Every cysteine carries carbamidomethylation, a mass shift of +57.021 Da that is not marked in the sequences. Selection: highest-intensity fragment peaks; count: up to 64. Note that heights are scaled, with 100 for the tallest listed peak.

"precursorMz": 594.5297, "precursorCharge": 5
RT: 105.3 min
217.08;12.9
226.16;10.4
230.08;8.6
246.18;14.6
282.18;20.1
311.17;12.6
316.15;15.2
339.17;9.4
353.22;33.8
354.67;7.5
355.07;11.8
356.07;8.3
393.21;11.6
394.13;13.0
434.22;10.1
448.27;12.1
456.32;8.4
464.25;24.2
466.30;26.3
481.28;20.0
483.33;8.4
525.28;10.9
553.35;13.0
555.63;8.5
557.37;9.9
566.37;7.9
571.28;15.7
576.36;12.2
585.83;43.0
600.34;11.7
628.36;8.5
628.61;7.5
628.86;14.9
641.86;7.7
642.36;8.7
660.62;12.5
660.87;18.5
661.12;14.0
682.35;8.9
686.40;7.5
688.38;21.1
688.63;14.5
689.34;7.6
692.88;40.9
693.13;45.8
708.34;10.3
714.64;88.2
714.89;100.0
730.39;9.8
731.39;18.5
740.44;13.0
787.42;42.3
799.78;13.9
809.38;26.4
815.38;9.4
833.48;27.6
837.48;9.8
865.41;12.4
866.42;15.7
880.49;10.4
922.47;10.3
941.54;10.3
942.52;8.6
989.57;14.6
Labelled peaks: 354.67 (y5 2+) | 434.22 (y3) | 525.28 (y13 3+) | 571.28 (y4) | 585.83 (b11 2+) | 600.34 (y15 3+) | 682.35 (y11 2+) | 708.34 (y5) | 787.42 (y13 2+) | 799.78 (y21 3+) | 809.38 (y6) | 837.48 (y22 3+) | 880.49 (y23 3+) | 922.47 (y7)
Best hit: LSEELSGGRLKPKPIDVQVITHHMQR
Conf.: high
Molecular formula: C129H218N40O38S
Share of listed intensity explained: 21%
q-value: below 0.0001
From protein: Actin-related protein 3 (Actr3, Q99JY9)
Taxon: Mus musculus
Residues whose order the peaks leave open: L1-E3, S6-K11, P12-K13, P14-I15, D16-V19, M24-R26

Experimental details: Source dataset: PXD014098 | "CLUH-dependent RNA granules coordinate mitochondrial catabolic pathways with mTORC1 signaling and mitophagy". The sample was taken from Mus musculus. Experimental condition: material: primary hepatocytes; genotype: liver-specific Cluh knockout. Digestion of the proteins employed trypsin. Spectra from Q Exactive, fragmentation method HCD.